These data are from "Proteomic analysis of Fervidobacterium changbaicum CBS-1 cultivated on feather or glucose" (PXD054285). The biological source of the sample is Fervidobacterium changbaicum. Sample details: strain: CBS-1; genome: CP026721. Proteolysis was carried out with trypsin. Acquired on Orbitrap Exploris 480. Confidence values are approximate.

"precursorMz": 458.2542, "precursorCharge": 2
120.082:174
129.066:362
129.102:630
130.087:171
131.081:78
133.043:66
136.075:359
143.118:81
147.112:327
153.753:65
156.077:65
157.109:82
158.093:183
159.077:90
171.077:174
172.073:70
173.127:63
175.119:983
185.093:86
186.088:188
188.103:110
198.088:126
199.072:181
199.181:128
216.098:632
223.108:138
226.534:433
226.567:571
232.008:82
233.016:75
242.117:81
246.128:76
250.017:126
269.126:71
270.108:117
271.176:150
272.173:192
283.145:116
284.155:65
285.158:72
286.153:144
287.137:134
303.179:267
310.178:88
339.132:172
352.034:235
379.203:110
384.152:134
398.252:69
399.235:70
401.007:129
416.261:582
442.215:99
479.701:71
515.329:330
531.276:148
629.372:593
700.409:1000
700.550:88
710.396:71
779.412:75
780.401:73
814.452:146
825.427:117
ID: TNANVLQR
Reliability: almost certain
Modifications: none | Error: +0.5 ppm | Intensity explained: 48% | Bonds covered: 7 of 7 | Taxon: Fervidobacterium changbaicum | Neutral mass: 914.494 Da | Residues the ladder does not order: none
What each peak is: y6 (700.41), y1 (175.12), b2 (216.10), y5 (629.37), y3 (416.26), y4 (515.33), y2 (303.18), int NA (186.09), y1-NH3 (158.09), b2-NH3 (199.07), y7 (814.45), y2-NH3 (286.15), b3 (287.14), b4-NH3 (384.15), b2-H2O (198.09), b3-NH3 (270.11), a2 (188.10), y1-H2O (157.11), b3-H2O (269.13), y3-NH3 (399.24), y3-H2O (398.25)